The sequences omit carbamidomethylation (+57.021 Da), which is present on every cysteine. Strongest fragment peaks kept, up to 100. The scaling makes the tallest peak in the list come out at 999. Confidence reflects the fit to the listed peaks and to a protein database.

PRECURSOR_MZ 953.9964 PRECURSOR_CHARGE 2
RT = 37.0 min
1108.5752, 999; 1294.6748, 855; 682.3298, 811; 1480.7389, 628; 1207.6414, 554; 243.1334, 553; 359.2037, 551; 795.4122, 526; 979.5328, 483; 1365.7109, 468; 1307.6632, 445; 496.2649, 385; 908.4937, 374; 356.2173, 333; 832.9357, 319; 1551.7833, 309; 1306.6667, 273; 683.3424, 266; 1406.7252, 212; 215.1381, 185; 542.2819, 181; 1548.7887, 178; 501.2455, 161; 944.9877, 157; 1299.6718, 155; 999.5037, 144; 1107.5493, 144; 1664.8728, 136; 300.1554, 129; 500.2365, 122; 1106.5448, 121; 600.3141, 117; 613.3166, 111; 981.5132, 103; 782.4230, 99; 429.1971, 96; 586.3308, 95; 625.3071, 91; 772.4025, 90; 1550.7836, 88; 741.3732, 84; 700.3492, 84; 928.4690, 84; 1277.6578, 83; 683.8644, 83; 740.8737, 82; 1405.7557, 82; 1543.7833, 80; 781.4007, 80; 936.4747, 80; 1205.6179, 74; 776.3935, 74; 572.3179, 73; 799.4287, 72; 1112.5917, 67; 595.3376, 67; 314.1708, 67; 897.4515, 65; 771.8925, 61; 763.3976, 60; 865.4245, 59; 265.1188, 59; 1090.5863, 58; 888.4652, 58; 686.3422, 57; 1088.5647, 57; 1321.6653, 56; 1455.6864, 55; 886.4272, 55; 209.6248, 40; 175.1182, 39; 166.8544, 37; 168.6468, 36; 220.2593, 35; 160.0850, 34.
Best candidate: IELADASVEALLGEHPSR
ID confidence: 99%
Other possibilities: none in contention
Modifications: none
Molecular formula: C82H135N23O29
Theoretical neutral mass: 1905.9796 Da
Precursor error: -0.7 ppm
Share of listed intensity explained: 73%
Bonds covered: 16 of 17
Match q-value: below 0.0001
Protein: Phosphoribosylformylglycinamidine synthase subunit PurL (purL, A0A0D8FVE9)
Residues: 659-676
Taxon: Ferrimicrobium acidiphilum
Stretches of unproven order: P16-S17
Explained peaks: [(175.1182, "y1+"), (359.2037, "y3+"), (496.2649, "y4+"), (625.3071, "y5+"), (682.3298, "y6+"), (795.4122, "y7+"), (908.4937, "y8+"), (979.5328, "y9+"), (1108.5752, "y10+"), (1207.6414, "y11+"), (1294.6748, "y12+"), (1365.7109, "y13+"), (1480.7389, "y14+"), (740.8737, "y14++"), (1551.7833, "y15+"), (776.3935, "y15++"), (1664.8728, "y16+"), (832.9357, "y16++"), (897.4515, "y17++"), (243.1334, "b2+"), (356.2173, "b3+"), (542.2819, "b5+"), (613.3166, "b6+"), (700.3492, "b7+"), (799.4287, "b8+"), (928.4690, "b9+"), (999.5037, "b10+"), (1112.5917, "b11+"), (1548.7887, "b15+"), (1277.6578, "y12-NH3+"), (781.4007, "b8-H2O+"), (215.1381, "a2+"), (944.9877, "parent-H2O++"), (300.1554, "int(LAD)"), (314.1708, "int(ELA)"), (429.1971, "int(ELAD)"), (741.3732, "y14++ M+1")]
Probably mixed in: TYVHVTVLEYDSGGPLR [z=2] - b2+ 265.1188, b4+ 501.2455, y6+ 586.3308, b5+ 600.3141, y10+ 1106.5448, b10+ 1205.6179, y12+ 1306.6667

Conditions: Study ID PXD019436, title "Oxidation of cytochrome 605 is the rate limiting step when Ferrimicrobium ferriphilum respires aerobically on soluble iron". Sample species: Ferrimicrobium acidiphilum DSM 19497. Cells lysed in 1% SDS with sonication, reduced with TCEP, alkylated with iodoacetamide, chloroform-methanol precipitated, trypsin digested, SepPak cleaned, basic reverse phase fractionated into 12 fractions; nano C18 LC on Orbitrap Fusion, DDA HCD. Conditions of this sample: strain: DSM 19497; material: cells. Digestion was done with trypsin. Mass spectrometer Orbitrap Fusion, fragmentation HCD.